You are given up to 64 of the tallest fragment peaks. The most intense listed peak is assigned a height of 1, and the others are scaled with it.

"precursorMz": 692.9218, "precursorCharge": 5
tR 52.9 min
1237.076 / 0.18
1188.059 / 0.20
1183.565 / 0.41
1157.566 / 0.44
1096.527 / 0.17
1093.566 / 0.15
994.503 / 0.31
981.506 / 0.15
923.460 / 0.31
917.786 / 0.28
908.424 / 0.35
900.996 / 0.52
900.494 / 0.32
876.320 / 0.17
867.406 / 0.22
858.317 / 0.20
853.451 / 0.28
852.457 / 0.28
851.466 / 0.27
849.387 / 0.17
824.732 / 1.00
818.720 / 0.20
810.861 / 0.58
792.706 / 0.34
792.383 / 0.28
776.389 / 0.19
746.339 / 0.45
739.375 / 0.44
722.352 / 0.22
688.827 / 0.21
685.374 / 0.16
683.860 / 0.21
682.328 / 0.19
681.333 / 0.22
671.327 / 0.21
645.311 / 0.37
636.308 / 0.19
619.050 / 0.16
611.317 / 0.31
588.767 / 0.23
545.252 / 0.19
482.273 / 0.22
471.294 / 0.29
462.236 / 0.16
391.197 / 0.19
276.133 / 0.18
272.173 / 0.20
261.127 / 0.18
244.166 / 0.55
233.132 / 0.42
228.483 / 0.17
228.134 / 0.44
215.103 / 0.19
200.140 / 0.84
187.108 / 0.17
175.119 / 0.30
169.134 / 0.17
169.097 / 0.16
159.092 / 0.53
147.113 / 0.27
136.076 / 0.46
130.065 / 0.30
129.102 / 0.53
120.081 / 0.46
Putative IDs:
* VDDSEGSWIPPGEKEHGQESLSDELQETHPK [highly likely]
Modified residues: none
Formula: C147H222N40O57
Precursor error: +0.7 ppm
Explained intensity: 32%
Source protein: Zinc finger protein 691 (ZNF691, Q5VV52)
Species: Homo sapiens
Observed mass: 3459.573 Da
Residues whose order the peaks leave open: V1-D2, D3-I9, P11-L21, T28-H29
Peak identities: 147.113 -> y1; 244.166 -> y2; 482.273 -> y4; 611.317 -> y5; 739.375 -> y6; 852.457 -> y7; 981.506 -> y8; 1096.527 -> y9; 1183.565 -> y10; 1188.059 -> y21²⁺; 792.383 -> y21³⁺; 824.732 -> y22³⁺; 215.103 -> b2; 129.102 -> y1-H2O; 722.352 -> y6-NH3; 858.317 -> b8-H2O; 187.108 -> a2; 159.092 -> Imm-W

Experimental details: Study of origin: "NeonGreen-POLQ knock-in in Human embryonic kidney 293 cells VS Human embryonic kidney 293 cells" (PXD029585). Biological source: Homo sapiens. Recorded for this sample: strain: HEK-293T; material: nuclear extract; extract: mNeonGreen-Trap immunoprecipitation. The protease used was trypsin. Tandem mass spectra were obtained on Orbitrap Exploris 480 by means of HCD fragmentation.